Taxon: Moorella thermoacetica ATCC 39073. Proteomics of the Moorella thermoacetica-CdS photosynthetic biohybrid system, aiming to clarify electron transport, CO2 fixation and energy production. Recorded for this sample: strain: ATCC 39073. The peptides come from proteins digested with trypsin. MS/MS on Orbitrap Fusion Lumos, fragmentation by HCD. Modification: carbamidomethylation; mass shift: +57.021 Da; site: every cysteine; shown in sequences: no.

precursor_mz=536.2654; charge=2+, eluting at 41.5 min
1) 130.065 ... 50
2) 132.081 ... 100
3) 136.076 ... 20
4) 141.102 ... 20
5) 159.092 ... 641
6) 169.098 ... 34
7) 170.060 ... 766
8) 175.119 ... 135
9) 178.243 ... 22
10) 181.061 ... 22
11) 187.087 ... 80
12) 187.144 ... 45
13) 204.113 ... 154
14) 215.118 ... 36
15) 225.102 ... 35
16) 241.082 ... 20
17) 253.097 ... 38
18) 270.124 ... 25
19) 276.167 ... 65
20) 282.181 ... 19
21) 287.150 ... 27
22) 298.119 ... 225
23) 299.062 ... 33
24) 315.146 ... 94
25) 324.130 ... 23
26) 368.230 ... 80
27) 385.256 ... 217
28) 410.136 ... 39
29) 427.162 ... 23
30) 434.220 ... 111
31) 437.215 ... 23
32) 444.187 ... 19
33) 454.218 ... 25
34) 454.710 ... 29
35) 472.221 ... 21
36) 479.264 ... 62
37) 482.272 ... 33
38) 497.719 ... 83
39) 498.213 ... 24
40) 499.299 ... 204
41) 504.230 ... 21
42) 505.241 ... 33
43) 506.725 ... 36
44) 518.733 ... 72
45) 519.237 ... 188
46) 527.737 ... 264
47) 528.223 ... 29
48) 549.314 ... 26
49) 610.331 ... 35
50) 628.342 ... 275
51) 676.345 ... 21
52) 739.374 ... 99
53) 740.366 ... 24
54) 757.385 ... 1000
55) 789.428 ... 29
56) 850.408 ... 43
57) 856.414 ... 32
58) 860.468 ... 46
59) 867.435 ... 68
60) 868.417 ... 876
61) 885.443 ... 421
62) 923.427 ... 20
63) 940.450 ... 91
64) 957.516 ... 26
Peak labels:
Imm-W: 159.09
y1+: 175.12
a2+: 287.15
b2-NH3+: 298.12
b2+: 315.15
y3-NH3+: 368.23
y3+: 385.26
b3-NH3+: 427.16
y7-H2O++: 434.22
b3+: 444.19
y4-NH3+: 482.27
y4+: 499.30
y5-H2O+: 610.33
y5+: 628.34
y6-H2O+: 739.37
y6+: 757.39
y7-H2O+: 867.44
y7-NH3+: 868.42
y7+: 885.44
ID: WQEENPLR (confidence 99%)
Chemical formula: C47H70N14O15; Monoisotopic mass: 1070.5145 Da; Precursor mass error: +1.6 ppm; Explained intensity: 61%; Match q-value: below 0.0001; Observed mass: 1070.516 Da; Order not shown by the fragments: P6-L7